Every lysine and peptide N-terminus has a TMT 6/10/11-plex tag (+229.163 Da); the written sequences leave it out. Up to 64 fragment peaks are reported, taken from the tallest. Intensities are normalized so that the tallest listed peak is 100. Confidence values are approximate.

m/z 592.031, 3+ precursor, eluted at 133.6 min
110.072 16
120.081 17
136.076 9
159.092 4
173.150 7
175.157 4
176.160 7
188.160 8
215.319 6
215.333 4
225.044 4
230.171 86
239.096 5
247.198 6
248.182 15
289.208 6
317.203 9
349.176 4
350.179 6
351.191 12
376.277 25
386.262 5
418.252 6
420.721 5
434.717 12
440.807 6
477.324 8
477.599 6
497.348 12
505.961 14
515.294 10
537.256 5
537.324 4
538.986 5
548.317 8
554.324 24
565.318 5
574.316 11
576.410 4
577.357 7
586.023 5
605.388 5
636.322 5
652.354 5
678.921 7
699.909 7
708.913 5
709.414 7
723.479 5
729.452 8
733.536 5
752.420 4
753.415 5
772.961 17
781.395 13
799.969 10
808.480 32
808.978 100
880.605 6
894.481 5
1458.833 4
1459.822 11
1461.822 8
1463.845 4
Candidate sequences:
1. STFSEIFKK: 0.99
Mods: only the fixed ones | Elemental formula: C75[13C]12H139N14[15N]3O21 | Bonds covered: 8 of 8 | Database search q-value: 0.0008 | Protein: Transketolase (TKT, P29401) | Precursor neutral mass: 1773.071 Da
Explained peaks: 230.171: intact tag, 376.277: y1, 120.081: imm(F), 781.395: b5, 497.348: y4 2+, 317.203: b1, 729.452: y8 2+, 699.909: b8 2+, 678.921: y7 2+, 880.605: y3, 418.252: b2, 289.208: a1, 440.807: y3 2+, 605.388: y6 2+, 733.536: y2, 894.481: b6, 586.023: precursor-H2O 3+, 565.318: b3, 652.354: b4, 537.324: a3

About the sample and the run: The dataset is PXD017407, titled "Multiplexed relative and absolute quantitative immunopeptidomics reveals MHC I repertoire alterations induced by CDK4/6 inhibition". organism=Homo sapiens. The sample: strain: SK-MEL-28; material: cultured cells; extract: MHC class I immunoprecipitated peptides. Peptides were generated by digestion with trypsin. MS instrument: Q Exactive HF | fragmentation: HCD.